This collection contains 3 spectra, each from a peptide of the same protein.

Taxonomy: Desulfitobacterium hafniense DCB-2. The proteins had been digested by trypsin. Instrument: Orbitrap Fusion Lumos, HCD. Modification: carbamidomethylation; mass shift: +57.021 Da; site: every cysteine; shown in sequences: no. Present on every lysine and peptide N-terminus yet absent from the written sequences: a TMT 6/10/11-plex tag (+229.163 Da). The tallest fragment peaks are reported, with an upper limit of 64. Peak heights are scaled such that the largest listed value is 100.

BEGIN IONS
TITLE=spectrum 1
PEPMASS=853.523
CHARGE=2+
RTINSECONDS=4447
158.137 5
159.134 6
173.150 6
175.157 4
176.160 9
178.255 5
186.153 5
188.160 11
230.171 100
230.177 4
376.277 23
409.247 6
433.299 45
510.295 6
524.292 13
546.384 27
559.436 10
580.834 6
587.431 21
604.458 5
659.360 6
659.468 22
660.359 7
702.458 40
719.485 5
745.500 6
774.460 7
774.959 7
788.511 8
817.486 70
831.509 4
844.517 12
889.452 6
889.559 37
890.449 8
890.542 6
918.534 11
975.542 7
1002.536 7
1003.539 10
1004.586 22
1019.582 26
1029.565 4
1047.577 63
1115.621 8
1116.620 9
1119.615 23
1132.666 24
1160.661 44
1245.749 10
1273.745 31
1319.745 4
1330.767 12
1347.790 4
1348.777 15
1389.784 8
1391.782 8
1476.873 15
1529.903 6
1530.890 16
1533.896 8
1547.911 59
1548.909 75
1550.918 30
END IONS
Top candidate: KDDTELLGK
Confidence in the match: 99%
Annotated peaks: 230.17 [intact tag], 817.49 [b3], 1047.58 [b5], 433.30 [y2], 1160.66 [b6], 702.46 [b2], 889.56 [y6], 1273.75 [b7], 546.38 [y3], 1019.58 [a5], 1132.67 [a6], 1119.62 [y8], 376.28 [y1], 1004.59 [y7], 659.47 [y4], 587.43 [b1], 524.29 [b5²⁺], 1330.77 [b8], 844.52 [parent-H2O²⁺], 918.53 [b4], 559.44 [a1], 1245.75 [a7], 788.51 [y5], 580.83 [b6²⁺], 890.54 [a4], 1029.57 [b5-H2O]

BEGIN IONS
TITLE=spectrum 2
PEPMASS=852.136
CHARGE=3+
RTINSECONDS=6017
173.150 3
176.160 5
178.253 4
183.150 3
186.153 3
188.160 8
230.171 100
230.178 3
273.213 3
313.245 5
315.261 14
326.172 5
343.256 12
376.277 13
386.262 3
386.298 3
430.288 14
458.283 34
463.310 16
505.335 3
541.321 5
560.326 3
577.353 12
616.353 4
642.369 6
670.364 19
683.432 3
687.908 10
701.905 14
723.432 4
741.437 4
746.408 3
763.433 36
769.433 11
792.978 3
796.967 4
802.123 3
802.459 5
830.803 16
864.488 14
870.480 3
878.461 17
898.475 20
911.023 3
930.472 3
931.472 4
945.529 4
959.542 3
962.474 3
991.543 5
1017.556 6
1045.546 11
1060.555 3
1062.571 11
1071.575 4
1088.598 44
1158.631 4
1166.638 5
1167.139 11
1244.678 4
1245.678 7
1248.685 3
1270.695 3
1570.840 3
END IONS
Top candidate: LDM[+15.9949]EVEFKPIDWNSK
Confidence in the match: 99%
Annotated peaks: 230.17 [intact tag], 1088.60 [y7], 763.43 [y4], 458.28 [b2], 898.48 [b6-CH4SO], 670.36 [b4-CH4SO], 878.46 [y5], 463.31 [y2], 830.80 [parent-CH4SO³⁺], 315.26 [a1], 430.29 [a2], 376.28 [y1], 577.35 [y3], 343.26 [b1], 769.43 [b5-CH4SO], 1045.55 [b7-CH4SO], 541.32 [b3-CH4SO], 326.17 [internal PID], 991.54 [y6], 796.97 [y9²⁺], 723.43 [y8²⁺], 1071.58 [y7-NH3], 911.02 [y11²⁺], 962.47 [b6], 683.43 [internal KPID], 560.33 [y3-NH3], 746.41 [y4-NH3]

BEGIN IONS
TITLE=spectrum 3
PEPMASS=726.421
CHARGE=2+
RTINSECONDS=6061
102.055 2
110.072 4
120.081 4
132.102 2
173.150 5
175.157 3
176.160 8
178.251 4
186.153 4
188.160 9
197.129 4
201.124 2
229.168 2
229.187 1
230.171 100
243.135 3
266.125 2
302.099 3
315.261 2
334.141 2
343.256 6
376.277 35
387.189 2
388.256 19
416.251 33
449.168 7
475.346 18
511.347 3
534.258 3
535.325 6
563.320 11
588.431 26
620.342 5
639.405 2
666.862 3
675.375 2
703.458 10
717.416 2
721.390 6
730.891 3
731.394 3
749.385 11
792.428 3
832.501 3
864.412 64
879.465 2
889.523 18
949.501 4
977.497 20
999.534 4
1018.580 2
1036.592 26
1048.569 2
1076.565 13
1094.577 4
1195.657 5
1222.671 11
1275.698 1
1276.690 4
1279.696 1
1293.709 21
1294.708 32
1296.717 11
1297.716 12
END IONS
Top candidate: WFGEDIVK
Confidence in the match: 99%
Annotated peaks: 230.17 [intact tag], 864.41 [b5], 376.28 [y1], 416.25 [b1], 588.43 [y3], 1036.59 [y7], 977.50 [b6], 388.26 [a1], 475.35 [y2], 889.52 [y6], 1076.57 [b7], 563.32 [b2], 749.39 [b4], 703.46 [y4], 449.17 [internal FGED], 535.33 [a2], 721.39 [a4], 620.34 [b3], 120.08 [immonium F], 949.50 [a6], 302.10 [internal GED], 832.50 [y5], 1048.57 [a7], 1018.58 [y7-H2O], 102.06 [immonium E], 717.42 [parent-H2O²⁺], 334.14 [internal FGE]

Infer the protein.
Extracellular solute-binding protein family 3 (Dhaf_4550, B8FWQ3).

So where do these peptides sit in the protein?
LDMEVEFKPIDWNSK (84-98), KDDTELLGK (238-246), WFGEDIVK (267-274).

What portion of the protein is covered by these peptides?
The coverage comes to 32 of 274 residues, or 12%.